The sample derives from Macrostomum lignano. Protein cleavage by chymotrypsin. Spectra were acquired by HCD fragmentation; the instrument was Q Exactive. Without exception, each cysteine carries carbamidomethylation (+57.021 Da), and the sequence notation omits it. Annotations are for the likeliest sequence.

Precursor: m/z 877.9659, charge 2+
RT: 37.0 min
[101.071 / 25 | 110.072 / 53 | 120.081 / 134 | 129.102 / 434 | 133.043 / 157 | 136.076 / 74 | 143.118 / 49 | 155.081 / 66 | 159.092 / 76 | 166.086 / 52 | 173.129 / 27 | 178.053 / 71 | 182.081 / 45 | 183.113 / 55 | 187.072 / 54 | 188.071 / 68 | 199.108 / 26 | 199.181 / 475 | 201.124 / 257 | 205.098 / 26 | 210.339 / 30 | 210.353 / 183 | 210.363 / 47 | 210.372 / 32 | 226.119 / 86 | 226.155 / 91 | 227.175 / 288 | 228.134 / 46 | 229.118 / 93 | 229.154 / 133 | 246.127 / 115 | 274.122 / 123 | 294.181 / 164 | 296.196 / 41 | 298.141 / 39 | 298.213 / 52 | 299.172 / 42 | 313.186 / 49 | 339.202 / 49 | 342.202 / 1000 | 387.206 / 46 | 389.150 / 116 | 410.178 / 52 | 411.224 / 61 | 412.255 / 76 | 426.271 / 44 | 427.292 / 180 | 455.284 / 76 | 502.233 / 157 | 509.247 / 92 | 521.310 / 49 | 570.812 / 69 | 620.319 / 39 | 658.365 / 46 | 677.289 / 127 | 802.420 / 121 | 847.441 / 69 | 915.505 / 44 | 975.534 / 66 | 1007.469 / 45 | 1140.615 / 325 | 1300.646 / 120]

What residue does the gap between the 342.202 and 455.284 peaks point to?
Here the gap is 113.082, a match for leucine or isoleucine (L/I) with its residue mass of 113.084.

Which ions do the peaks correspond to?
[(166.086, "y1 +F"), (294.181, "y2 +K"), (521.310, "y5 +GAV"), (658.365, "y6 +H"), (802.420, "y8 +GS"), (915.505, "y9 +I"), (1140.615, "y11 +PQ"), (570.812, "y11^2"), (1300.646, "y12 +C"), (227.175, "b2 +IL"), (342.202, "b3 +D"), (455.284, "b4 +I"), (199.181, "a2"), (427.292, "a4"), (201.124, "internal-LD-28"), (226.119, "internal-PQ"), (228.134, "internal-GAV"), (229.118, "internal-LD"), (246.127, "internal-IC-28"), (274.122, "internal-IC"), (299.172, "internal-QIG"), (339.202, "internal-PQI"), (389.150, "internal-DIC"), (502.233, "internal-LDIC"), (620.319, "internal-PQIGSH"), (101.071, "immonium Q"), (110.072, "immonium H"), (120.081, "immonium F"), (133.043, "immonium C(cam)")]

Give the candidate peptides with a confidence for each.
- ILDICPQIGSHGAVKF, 0.99

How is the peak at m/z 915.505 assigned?
m/z 915.505 is due to y9, that is, the last 9 residues (IGSHGAVKF), charge 1+.

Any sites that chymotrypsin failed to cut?
1, located after L2.